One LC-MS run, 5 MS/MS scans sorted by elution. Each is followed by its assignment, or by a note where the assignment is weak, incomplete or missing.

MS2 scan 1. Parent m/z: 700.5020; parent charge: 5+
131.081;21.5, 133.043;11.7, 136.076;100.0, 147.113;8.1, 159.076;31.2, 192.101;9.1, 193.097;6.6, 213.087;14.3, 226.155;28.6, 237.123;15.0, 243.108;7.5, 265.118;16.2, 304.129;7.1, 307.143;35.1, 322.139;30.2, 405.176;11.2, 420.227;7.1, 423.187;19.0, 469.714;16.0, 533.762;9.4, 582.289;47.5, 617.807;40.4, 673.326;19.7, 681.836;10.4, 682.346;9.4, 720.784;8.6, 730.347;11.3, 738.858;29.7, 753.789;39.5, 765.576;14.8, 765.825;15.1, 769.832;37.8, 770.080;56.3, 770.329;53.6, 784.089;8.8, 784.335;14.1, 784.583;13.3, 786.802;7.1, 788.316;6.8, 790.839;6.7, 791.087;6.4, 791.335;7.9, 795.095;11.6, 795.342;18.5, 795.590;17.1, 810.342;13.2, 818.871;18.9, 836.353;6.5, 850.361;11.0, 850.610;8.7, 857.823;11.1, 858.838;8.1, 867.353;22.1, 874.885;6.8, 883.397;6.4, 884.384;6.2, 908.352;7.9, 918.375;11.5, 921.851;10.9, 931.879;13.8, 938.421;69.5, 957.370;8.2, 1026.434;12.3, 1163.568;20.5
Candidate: TGYTPDITGTSC[Carbamidomethyl]VDLNEC[Carbamidomethyl]NQAPKPC[Carbamidomethyl]NFIC[Carbamidomethyl]K and a potassium ion in place of a proton (+37.956 Da), position not fixed by the fragments - 0.40; anything else - 0.60
Annotated peaks:
131.081;21.5 = a2, 133.043;11.7 = immonium C(cam), 136.076;100.0 = immonium Y, 147.113;8.1 = y1, 159.076;31.2 = b2, 192.101;9.1 = unassigned, 193.097;6.6 = unassigned, 213.087;14.3 = internal-PD, 226.155;28.6 = internal-PK, 237.123;15.0 = internal-YT-CO, 243.108;7.5 = internal-NQ, 265.118;16.2 = internal-YT, 304.129;7.1 = b3-H2O, 307.143;35.1 = y2, 322.139;30.2 = b3, 405.176;11.2 = b4-H2O, 420.227;7.1 = y3, 423.187;19.0 = b4, 469.714;16.0 = y7 2+, 533.762;9.4 = y8 2+, 582.289;47.5 = y9 2+, 617.807;40.4 = y10 2+, 673.326;19.7 = y11-NH3 2+, 681.836;10.4 = y11 2+, 682.346;9.4 = unassigned, 720.784;8.6 = unassigned, 730.347;11.3 = b7-H2O, 738.858;29.7 = y12 2+, 753.789;39.5 = unassigned, 765.576;14.8 = unassigned, 765.825;15.1 = unassigned, 769.832;37.8 = unassigned, 770.080;56.3 = unassigned, 770.329;53.6 = unassigned, 784.089;8.8 = unassigned, 784.335;14.1 = unassigned, 784.583;13.3 = unassigned, 786.802;7.1 = unassigned, 788.316;6.8 = unassigned, 790.839;6.7 = unassigned, 791.087;6.4 = unassigned, 791.335;7.9 = unassigned, 795.095;11.6 = unassigned, 795.342;18.5 = unassigned, 795.590;17.1 = unassigned, 810.342;13.2 = unassigned, 818.871;18.9 = y13 2+, 836.353;6.5 = unassigned, 850.361;11.0 = unassigned, 850.610;8.7 = unassigned, 857.823;11.1 = unassigned, 858.838;8.1 = unassigned, 867.353;22.1 = unassigned, 874.885;6.8 = y14-NH3 2+, 883.397;6.4 = y14 2+, 884.384;6.2 = unassigned, 908.352;7.9 = unassigned, 918.375;11.5 = unassigned, 921.851;10.9 = unassigned, 931.879;13.8 = unassigned, 938.421;69.5 = y7, 957.370;8.2 = unassigned, 1026.434;12.3 = unassigned, 1163.568;20.5 = y9

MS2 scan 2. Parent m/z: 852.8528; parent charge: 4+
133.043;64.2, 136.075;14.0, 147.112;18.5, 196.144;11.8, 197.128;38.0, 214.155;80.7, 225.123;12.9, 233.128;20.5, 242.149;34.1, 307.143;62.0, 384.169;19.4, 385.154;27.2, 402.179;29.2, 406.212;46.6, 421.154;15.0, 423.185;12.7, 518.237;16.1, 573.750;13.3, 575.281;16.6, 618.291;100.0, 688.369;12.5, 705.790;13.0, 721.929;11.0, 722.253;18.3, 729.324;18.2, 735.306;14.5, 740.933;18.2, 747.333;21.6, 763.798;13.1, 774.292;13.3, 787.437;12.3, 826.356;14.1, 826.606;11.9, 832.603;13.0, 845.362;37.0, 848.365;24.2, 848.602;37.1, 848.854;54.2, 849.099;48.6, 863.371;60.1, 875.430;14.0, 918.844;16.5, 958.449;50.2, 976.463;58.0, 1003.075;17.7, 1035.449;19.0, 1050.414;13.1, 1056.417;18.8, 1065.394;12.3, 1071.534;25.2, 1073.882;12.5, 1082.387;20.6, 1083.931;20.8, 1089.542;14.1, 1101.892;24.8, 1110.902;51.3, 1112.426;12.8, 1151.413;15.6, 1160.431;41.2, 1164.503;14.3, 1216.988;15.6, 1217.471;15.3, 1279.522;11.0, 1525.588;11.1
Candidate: QIC[Carbamidomethyl]PYGSGIIVGPDDSAVDM[Oxidation]DEC[Carbamidomethyl]KEPDVC[Carbamidomethyl]K with a calcium ion in place of two protons (+37.947 Da); the site is not settled - 0.85; QIC[Carbamidomethyl]PYGSGIIVGP[Oxidation]DDSAVDMDEC[Carbamidomethyl]KEPDVC[Carbamidomethyl]K and a calcium ion in place of two protons (+37.947 Da), position not fixed by the fragments - 0.05
The site of the modification is ambiguous.
From protein: Fibrillin-1 (FBN1, P35555)
Annotated peaks (first sequence):
133.043;64.2 = immonium C(cam), 136.075;14.0 = immonium Y, 147.112;18.5 = y1, 196.144;11.8 = unassigned, 197.128;38.0 = unassigned, 214.155;80.7 = a2, 225.123;12.9 = b2-NH3, 233.128;20.5 = unassigned, 242.149;34.1 = b2, 307.143;62.0 = y2, 384.169;19.4 = b3-H2O, 385.154;27.2 = b3-NH3, 402.179;29.2 = b3, 406.212;46.6 = y3, 421.154;15.0 = internal-C[Carbamidomethyl]PY, 423.185;12.7 = unassigned, 518.237;16.1 = y8 2+, 573.750;13.3 = y9-H2O 2+, 575.281;16.6 = internal-PYGSGI, 618.291;100.0 = y5, 688.369;12.5 = unassigned, 705.790;13.0 = unassigned, 721.929;11.0 = y18 3+, 722.253;18.3 = unassigned, 729.324;18.2 = y6-H2O, 735.306;14.5 = unassigned, 740.933;18.2 = y19 3+, 747.333;21.6 = y6, 763.798;13.1 = unassigned, 774.292;13.3 = unassigned, 787.437;12.3 = unassigned, 826.356;14.1 = unassigned, 826.606;11.9 = unassigned, 832.603;13.0 = unassigned, 845.362;37.0 = b8-H2O, 848.365;24.2 = p-H2O 4+, 848.602;37.1 = p-NH3 4+, 848.854;54.2 = p-NH3 4+ 13C, 849.099;48.6 = p-NH3 4+ 13C2, 863.371;60.1 = b8, 875.430;14.0 = y7, 918.844;16.5 = y15 2+, 958.449;50.2 = b9-H2O, 976.463;58.0 = b9, 1003.075;17.7 = y27 3+, 1035.449;19.0 = y8, 1050.414;13.1 = unassigned, 1056.417;18.8 = y28 3+, 1065.394;12.3 = unassigned, 1071.534;25.2 = b10-H2O, 1073.882;12.5 = y18-NH3 2+, 1082.387;20.6 = y18 2+, 1083.931;20.8 = unassigned, 1089.542;14.1 = b10, 1101.892;24.8 = y19-H2O 2+, 1110.902;51.3 = y19 2+, 1112.426;12.8 = unassigned, 1151.413;15.6 = y20-H2O 2+, 1160.431;41.2 = y20 2+, 1164.503;14.3 = y9, 1216.988;15.6 = y21 2+, 1217.471;15.3 = unassigned, 1279.522;11.0 = y10, 1525.588;11.1 = unassigned

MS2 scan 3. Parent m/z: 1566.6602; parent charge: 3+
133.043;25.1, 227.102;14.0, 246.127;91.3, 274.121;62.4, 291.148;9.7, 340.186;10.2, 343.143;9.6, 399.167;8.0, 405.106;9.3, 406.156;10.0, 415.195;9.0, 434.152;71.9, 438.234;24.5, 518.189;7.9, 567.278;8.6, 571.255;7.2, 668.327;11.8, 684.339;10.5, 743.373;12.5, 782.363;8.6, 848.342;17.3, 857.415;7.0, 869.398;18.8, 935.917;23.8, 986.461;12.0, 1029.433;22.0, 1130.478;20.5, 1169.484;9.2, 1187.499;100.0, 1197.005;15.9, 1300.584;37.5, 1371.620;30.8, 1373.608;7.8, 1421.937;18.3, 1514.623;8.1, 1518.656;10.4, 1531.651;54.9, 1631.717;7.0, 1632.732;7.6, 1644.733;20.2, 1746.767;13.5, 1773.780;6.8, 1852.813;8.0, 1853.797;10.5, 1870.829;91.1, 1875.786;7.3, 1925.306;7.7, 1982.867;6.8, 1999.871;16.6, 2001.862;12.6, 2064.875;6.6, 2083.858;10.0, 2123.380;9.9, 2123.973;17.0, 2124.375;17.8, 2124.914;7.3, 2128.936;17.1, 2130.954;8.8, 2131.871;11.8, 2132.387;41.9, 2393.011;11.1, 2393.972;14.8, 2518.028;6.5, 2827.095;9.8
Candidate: C[Carbamidomethyl]IC[Carbamidomethyl]PPGYSLQN[Deamidated]EKC[Carbamidomethyl]EDIDEC[Carbamidomethyl]VEEPEIC[Carbamidomethyl]ALGTC[Carbamidomethyl]SNTEGSFK at M+1 - 0.65; C[Carbamidomethyl]IC[Carbamidomethyl]PPGYSLQ[Deamidated]NEKC[Carbamidomethyl]EDIDEC[Carbamidomethyl]VEEPEIC[Carbamidomethyl]ALGTC[Carbamidomethyl]SNTEGSFK at M+1 - 0.15; C[Carbamidomethyl]IC[Carbamidomethyl]PPGYSLQNEKC[Carbamidomethyl]EDIDEC[Carbamidomethyl]VEEPEIC[Carbamidomethyl]ALGTC[Carbamidomethyl]SNTEGSFK at M+2 - 0.05
A deamidated peptide is hard to tell from a heavier isotope of the unmodified one.
From protein: Fibrillin-1 (FBN1, P35555)
Annotated peaks (first sequence):
133.043;25.1 = a1, 227.102;14.0 = internal-EP, 246.127;91.3 = a2, 274.121;62.4 = b2, 291.148;9.7 = unassigned, 340.186;10.2 = internal-PEI, 343.143;9.6 = unassigned, 399.167;8.0 = unassigned, 405.106;9.3 = internal-C[Carbamidomethyl]ED, 406.156;10.0 = a3, 415.195;9.0 = internal-PPGY, 434.152;71.9 = b3, 438.234;24.5 = y4, 518.189;7.9 = internal-C[Carbamidomethyl]EDI, 567.278;8.6 = y5, 571.255;7.2 = internal-PEIC[Carbamidomethyl]A, 668.327;11.8 = y6, 684.339;10.5 = internal-PEIC[Carbamidomethyl]AL, 743.373;12.5 = unassigned, 782.363;8.6 = y7, 848.342;17.3 = b7, 857.415;7.0 = unassigned, 869.398;18.8 = y8, 935.917;23.8 = y17 2+, 986.461;12.0 = unassigned, 1029.433;22.0 = y9, 1130.478;20.5 = y10, 1169.484;9.2 = y11-H2O, 1187.499;100.0 = y11, 1197.005;15.9 = unassigned, 1300.584;37.5 = y12, 1371.620;30.8 = y13, 1373.608;7.8 = unassigned, 1421.937;18.3 = y37 3+, 1514.623;8.1 = y14-NH3, 1518.656;10.4 = unassigned, 1531.651;54.9 = y14, 1631.717;7.0 = unassigned, 1632.732;7.6 = unassigned, 1644.733;20.2 = y15, 1746.767;13.5 = unassigned, 1773.780;6.8 = y16, 1852.813;8.0 = y17-H2O, 1853.797;10.5 = y17-NH3, 1870.829;91.1 = y17, 1875.786;7.3 = unassigned, 1925.306;7.7 = y33 2+, 1982.867;6.8 = unassigned, 1999.871;16.6 = y18, 2001.862;12.6 = unassigned, 2064.875;6.6 = unassigned, 2083.858;10.0 = y36 2+, 2123.380;9.9 = y37-H2O 2+, 2123.973;17.0 = unassigned, 2124.375;17.8 = unassigned, 2124.914;7.3 = unassigned, 2128.936;17.1 = unassigned, 2130.954;8.8 = unassigned, 2131.871;11.8 = unassigned, 2132.387;41.9 = y37 2+, 2393.011;11.1 = unassigned, 2393.972;14.8 = unassigned, 2518.028;6.5 = unassigned, 2827.095;9.8 = b23

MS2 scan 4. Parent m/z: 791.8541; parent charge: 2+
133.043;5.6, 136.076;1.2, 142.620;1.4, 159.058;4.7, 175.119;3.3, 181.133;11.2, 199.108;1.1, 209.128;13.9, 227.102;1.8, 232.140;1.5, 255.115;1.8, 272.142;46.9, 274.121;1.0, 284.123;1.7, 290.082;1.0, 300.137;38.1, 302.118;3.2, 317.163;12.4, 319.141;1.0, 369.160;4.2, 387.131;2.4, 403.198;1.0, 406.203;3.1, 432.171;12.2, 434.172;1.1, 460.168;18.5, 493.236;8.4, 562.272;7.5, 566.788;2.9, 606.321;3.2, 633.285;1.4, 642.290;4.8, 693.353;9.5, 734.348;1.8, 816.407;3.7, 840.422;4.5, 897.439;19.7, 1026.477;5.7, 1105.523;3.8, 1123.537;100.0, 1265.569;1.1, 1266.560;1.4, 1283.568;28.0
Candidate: [Delta:H(2)C(2)]-C[Carbamidomethyl]LC[Carbamidomethyl]PEGFSLSSSGR - 0.85; anything else - 0.15
Share of listed intensity explained: 84% | From protein: Fibrillin-1 (FBN1, P35555) | Order taken from the database: C1-L2
Annotated peaks:
133.043;5.6 = immonium C(cam), 136.076;1.2 = unassigned, 142.620;1.4 = unassigned, 159.058;4.7 = a1, 175.119;3.3 = y1, 181.133;11.2 = unassigned, 199.108;1.1 = internal-PE-CO, 209.128;13.9 = unassigned, 227.102;1.8 = internal-PE, 232.140;1.5 = y2, 255.115;1.8 = unassigned, 272.142;46.9 = a2, 274.121;1.0 = internal-LC[Carbamidomethyl], 284.123;1.7 = internal-PEG, 290.082;1.0 = unassigned, 300.137;38.1 = b2, 302.118;3.2 = unassigned, 317.163;12.4 = unassigned, 319.141;1.0 = unassigned, 369.160;4.2 = unassigned, 387.131;2.4 = internal-C[Carbamidomethyl]PE, 403.198;1.0 = unassigned, 406.203;3.1 = y4, 432.171;12.2 = a3, 434.172;1.1 = unassigned, 460.168;18.5 = b3, 493.236;8.4 = y5, 562.272;7.5 = y11 2+, 566.788;2.9 = unassigned, 606.321;3.2 = y6, 633.285;1.4 = y12-H2O 2+, 642.290;4.8 = y12 2+, 693.353;9.5 = y7, 734.348;1.8 = unassigned, 816.407;3.7 = unassigned, 840.422;4.5 = y8, 897.439;19.7 = y9, 1026.477;5.7 = y10, 1105.523;3.8 = y11-H2O, 1123.537;100.0 = y11, 1265.569;1.1 = y12-H2O, 1266.560;1.4 = unassigned, 1283.568;28.0 = y12

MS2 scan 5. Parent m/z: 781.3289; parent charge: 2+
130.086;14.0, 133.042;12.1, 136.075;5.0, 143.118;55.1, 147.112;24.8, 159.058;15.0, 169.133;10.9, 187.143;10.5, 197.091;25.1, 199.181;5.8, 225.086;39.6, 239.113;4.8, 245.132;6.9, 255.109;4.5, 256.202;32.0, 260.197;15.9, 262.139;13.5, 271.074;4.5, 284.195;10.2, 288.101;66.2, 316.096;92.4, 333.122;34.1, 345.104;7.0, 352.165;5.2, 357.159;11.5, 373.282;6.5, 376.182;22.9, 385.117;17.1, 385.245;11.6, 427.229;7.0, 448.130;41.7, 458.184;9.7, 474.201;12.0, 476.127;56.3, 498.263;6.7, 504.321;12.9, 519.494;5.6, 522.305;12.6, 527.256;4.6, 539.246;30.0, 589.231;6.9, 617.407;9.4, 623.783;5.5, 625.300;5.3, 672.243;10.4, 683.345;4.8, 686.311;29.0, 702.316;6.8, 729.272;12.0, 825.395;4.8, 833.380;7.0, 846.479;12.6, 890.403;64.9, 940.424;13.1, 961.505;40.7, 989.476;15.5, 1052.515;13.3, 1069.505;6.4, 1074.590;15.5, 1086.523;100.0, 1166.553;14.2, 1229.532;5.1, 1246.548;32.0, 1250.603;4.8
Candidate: [Delta:H(2)C(2)]-C[Carbamidomethyl]EC[Carbamidomethyl]PVGFFYNDK - 0.90
Share of listed intensity explained: 57% | From protein: Fibrillin-1 (FBN1, P35555) | Order taken from the database: C1-E2
Annotated peaks:
130.086;14.0 = y1-NH3, 133.042;12.1 = immonium C(cam), 136.075;5.0 = immonium Y, 143.118;55.1 = unassigned, 147.112;24.8 = y1, 159.058;15.0 = a1, 169.133;10.9 = unassigned, 187.143;10.5 = unassigned, 197.091;25.1 = unassigned, 199.181;5.8 = unassigned, 225.086;39.6 = unassigned, 239.113;4.8 = unassigned, 245.132;6.9 = unassigned, 255.109;4.5 = unassigned, 256.202;32.0 = unassigned, 260.197;15.9 = unassigned, 262.139;13.5 = y2, 271.074;4.5 = unassigned, 284.195;10.2 = unassigned, 288.101;66.2 = a2, 316.096;92.4 = b2, 333.122;34.1 = unassigned, 345.104;7.0 = unassigned, 352.165;5.2 = internal-GFF, 357.159;11.5 = internal-C[Carbamidomethyl]PV, 373.282;6.5 = unassigned, 376.182;22.9 = y3, 385.117;17.1 = unassigned, 385.245;11.6 = unassigned, 427.229;7.0 = unassigned, 448.130;41.7 = a3, 458.184;9.7 = unassigned, 474.201;12.0 = unassigned, 476.127;56.3 = b3, 498.263;6.7 = unassigned, 504.321;12.9 = unassigned, 519.494;5.6 = unassigned, 522.305;12.6 = unassigned, 527.256;4.6 = unassigned, 539.246;30.0 = y4, 589.231;6.9 = unassigned, 617.407;9.4 = unassigned, 623.783;5.5 = y10 2+, 625.300;5.3 = unassigned, 672.243;10.4 = b5, 683.345;4.8 = unassigned, 686.311;29.0 = y5, 702.316;6.8 = unassigned, 729.272;12.0 = b6, 825.395;4.8 = unassigned, 833.380;7.0 = y6, 846.479;12.6 = unassigned, 890.403;64.9 = y7, 940.424;13.1 = unassigned, 961.505;40.7 = unassigned, 989.476;15.5 = y8, 1052.515;13.3 = unassigned, 1069.505;6.4 = y9-NH3, 1074.590;15.5 = unassigned, 1086.523;100.0 = y9, 1166.553;14.2 = unassigned, 1229.532;5.1 = y10-NH3, 1246.548;32.0 = y10, 1250.603;4.8 = unassigned

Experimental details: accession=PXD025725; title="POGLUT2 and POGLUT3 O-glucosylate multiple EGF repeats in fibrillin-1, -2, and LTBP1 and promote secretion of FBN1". Origin (species): Homo sapiens. Conditions of this sample: strain: HEK293T; material: recombinant protein purified from conditioned medium; genotype: POGLUT2 and POGLUT3 double knockout; protein: FBN1 C-terminal fragment. The protease here was trypsin. Instrument: Q Exactive, HCD.